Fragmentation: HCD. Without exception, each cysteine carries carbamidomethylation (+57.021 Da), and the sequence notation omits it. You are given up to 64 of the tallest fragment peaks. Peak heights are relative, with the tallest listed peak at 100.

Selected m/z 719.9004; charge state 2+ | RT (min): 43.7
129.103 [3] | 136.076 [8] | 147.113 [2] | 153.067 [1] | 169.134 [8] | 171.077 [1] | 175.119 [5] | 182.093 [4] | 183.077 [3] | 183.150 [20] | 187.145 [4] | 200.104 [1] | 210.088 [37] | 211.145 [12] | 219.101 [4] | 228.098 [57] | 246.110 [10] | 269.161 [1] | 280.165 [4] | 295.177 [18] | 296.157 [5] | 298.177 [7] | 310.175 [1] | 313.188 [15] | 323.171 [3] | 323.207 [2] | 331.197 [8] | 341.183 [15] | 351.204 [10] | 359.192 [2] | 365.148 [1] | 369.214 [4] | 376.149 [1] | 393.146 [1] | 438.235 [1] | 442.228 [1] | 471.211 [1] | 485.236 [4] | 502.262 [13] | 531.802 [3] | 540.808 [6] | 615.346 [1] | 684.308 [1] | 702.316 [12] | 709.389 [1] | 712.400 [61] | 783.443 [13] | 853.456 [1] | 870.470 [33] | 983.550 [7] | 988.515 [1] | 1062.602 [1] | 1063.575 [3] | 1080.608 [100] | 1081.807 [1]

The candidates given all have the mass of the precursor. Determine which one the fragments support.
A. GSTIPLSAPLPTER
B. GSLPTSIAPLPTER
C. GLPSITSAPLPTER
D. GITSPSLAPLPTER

Selected: A, GSTIPLSAPLPTER.

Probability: 99%
Marked peaks: 175.12 y1, 183.15 IP-CO internal, 211.15 IP internal, 228.10 b3-H2O, 246.11 b3, 280.17 PLS-H2O internal, 298.18 PLS internal, 331.20 a4, 341.18 b4-H2O, 359.19 b4, 369.21 PLSA internal, 438.24 b5-H2O, 485.24 y4-NH3, 502.26 y4, 531.80 y10-H2O²⁺, 540.81 y10²⁺, 615.35 y5, 709.39 b8-H2O, 712.40 y6, 783.44 y7, 870.47 y8, 983.55 y9, 1062.60 y10-H2O, 1063.58 y10-NH3, 1080.61 y10